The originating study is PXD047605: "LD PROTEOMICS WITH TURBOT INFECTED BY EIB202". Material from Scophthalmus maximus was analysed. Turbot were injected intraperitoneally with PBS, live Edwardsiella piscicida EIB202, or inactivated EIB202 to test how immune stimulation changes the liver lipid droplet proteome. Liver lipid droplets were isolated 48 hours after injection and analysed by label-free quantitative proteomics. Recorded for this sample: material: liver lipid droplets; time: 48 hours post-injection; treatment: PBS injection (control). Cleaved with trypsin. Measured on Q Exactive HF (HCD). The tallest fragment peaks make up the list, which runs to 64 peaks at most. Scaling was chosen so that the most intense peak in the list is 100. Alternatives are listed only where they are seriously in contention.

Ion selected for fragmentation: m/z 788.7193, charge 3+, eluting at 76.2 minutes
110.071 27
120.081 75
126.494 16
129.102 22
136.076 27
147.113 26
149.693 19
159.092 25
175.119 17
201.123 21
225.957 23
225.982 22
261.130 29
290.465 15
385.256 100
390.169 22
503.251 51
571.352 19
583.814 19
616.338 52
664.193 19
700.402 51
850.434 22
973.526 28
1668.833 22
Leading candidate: M[Oxidation]LELIPSFAEDEC[Carbamidomethyl]LESVPIR (90%)
PTMs: oxidation on M1 and carbamidomethylation on C13 | Precursor error: -1.2 ppm | Share of listed intensity explained: 58% | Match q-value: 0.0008 | Neutral mass: 2363.136 Da | Order not shown by the fragments: M1-L2, P6-E12, C13-L14, S16-V17, P18-I19
Peak annotations: 120.08 (F immonium) | 175.12 (y1) | 261.13 (b2) | 385.26 (y3) | 390.17 (b3) | 503.25 (b4) | 571.35 (y5) | 616.34 (b5) | 700.40 (y6) | 973.53 (y8)